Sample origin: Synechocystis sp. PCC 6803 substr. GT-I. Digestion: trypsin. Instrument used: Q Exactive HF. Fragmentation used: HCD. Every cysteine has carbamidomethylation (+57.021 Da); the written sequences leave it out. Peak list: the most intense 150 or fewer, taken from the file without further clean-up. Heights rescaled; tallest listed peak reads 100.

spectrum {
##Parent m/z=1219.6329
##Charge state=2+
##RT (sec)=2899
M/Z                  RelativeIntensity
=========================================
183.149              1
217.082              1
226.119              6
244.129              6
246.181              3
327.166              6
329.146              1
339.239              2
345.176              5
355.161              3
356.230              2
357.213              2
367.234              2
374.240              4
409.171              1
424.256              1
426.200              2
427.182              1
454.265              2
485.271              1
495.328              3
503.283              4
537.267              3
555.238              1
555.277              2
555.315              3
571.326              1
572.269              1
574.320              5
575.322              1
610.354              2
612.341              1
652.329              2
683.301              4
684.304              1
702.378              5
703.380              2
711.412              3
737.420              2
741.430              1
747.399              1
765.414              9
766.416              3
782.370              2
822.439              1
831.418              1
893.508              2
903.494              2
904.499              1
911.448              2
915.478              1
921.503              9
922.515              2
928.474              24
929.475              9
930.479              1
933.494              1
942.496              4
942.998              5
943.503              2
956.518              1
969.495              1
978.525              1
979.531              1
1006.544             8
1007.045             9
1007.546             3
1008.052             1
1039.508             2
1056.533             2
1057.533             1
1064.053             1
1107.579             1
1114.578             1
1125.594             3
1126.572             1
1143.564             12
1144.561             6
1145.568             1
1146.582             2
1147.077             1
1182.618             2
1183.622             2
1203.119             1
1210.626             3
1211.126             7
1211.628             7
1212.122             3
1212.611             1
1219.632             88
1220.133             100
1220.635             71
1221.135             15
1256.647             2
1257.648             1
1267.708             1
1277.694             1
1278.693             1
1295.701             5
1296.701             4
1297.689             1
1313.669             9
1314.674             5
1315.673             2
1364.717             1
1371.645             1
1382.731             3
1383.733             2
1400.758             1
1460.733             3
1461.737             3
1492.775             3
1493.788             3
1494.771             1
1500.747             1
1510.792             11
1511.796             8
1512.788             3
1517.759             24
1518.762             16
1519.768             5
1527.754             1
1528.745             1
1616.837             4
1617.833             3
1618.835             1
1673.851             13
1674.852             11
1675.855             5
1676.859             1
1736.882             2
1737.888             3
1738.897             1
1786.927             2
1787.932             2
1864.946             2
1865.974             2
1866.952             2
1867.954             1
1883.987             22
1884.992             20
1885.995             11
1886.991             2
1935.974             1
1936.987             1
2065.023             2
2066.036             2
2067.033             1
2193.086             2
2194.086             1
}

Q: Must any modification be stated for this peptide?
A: Yes. Modification entry: cyclisation to pyroglutamate on the N-terminus.

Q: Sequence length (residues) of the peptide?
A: Peptide length = 23 residues.

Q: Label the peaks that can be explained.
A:
y2 +VK	246.18
y3 +Q	374.24
y4 +E	503.28
y5 +A	574.32
y6 +Q	702.38
y7 +E	831.42
y8 +P	928.47
y9 +Q	1056.53
y10 +S	1143.56
y11 +I	1256.65
y12 +G	1313.67
y13 +F	1460.73
y14 +G	1517.76
y15 +V	1616.84
y16 +G	1673.85
y17 +I	1786.93
y18 +P	1883.99
y18++	942.50
y19++ +K	1006.54
y20++ +D	1064.05
y21++ +T	1114.58
b4	427.18
b5 +K	555.28
b6 +P	652.33
b7 +I	765.41
b8 +G	822.44
b9 +V	921.50
b10 +G	978.53
b11 +F	1125.59
b12 +G	1182.62
b13 +I	1295.70
b14 +S	1382.73
b15 +Q	1510.79
b17 +PE	1736.88
b18 +Q	1864.95
b19 +A	1935.97
b20 +E	2065.02
b21 +Q	2193.09
b22++ +V	1146.58
y3-H2O	356.23
y3-NH3	357.21
y4-H2O	485.27
y8-NH3	911.45
y9-NH3	1039.51
y18-H2O	1865.97
y18-NH3	1866.95
y18-H2O++	933.49
b4-H2O	409.17
b5-H2O	537.27
b7-H2O	747.40
b9-H2O	903.49
b11-H2O	1107.58
b13-H2O	1277.69
b14-H2O	1364.72
b15-H2O	1492.78
a7	737.42
a9	893.51
a13	1267.71
parent-H2O++	1210.63
parent-NH3++	1211.13
parent++	1219.63
internal-TD	217.08
internal-QP	226.12
internal-DK	244.13
internal-TDK-H2O	327.17
internal-EQA	329.15
internal-KPI	339.24
internal-TDK	345.18
internal-QPE	355.16
internal-PIGV	367.23
internal-PIGVG	424.26
internal-PEQA	426.20
internal-DKPI	454.27
internal-PEQAE	555.24
internal-PIGVGF	571.33
internal-PEQAEQ	683.30
y5 13C	575.32
internal-PEQAEQ 13C	684.30
y6 13C	703.38
b7 13C	766.42
b9-H2O 13C	904.50
y8 13C	929.48
y8 13C2	930.48
y18++ 13C	943.00
y18++ 13C2	943.50
b10 13C	979.53
y19++ 13C	1007.05
y19++ 13C2	1007.55
y19++ 13C3	1008.05
y9 13C	1057.53
y10 13C	1144.56
y10 13C2	1145.57
b22++ 13C	1147.08
b12 13C	1183.62
parent-NH3++ 13C	1211.63
parent-NH3++ 13C2	1212.12
parent++ 13C	1220.13
parent++ 13C2	1220.64
parent++ 13C3	1221.14
y11 13C	1257.65
b13-H2O 13C	1278.69
b13 13C	1296.70
y12 13C	1314.67
y12 13C2	1315.67
b14 13C	1383.73
y13 13C	1461.74
b15-H2O 13C	1493.79
b15 13C	1511.80
b15 13C2	1512.79
y14 13C	1518.76
y14 13C2	1519.77
y15 13C	1617.83
y15 13C2	1618.84
y16 13C	1674.85
y16 13C2	1675.86
y16 13C3	1676.86
b17 13C	1737.89
b17 13C2	1738.90
y17 13C	1787.93
y18-NH3 13C	1867.95
y18 13C	1884.99
y18 13C2	1886.00
y18 13C3	1886.99
b19 13C	1936.99
b20 13C	2066.04
b20 13C2	2067.03
b21 13C	2194.09

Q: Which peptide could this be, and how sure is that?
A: (-17.03)-QVTDKPIGVGFGISQPEQAEQVK (prob. 99%)

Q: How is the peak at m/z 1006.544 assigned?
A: m/z 1006.544 is identified as y19++, representing the last 19 residues (KPIGVGFGISQPEQAEQVK), charge 2+.

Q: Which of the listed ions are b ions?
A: b4, b5, b6, b7, b8, b9, b10, b11, b12, b13, b14, b15, b17, b18, b19, b20, b21 and b22.

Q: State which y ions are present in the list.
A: y2, y3, y4, y5, y6, y7, y8, y9, y10, y11, y12, y13, y14, y15, y16, y17, y18, y19, y20 and y21.

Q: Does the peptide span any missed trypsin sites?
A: None were missed.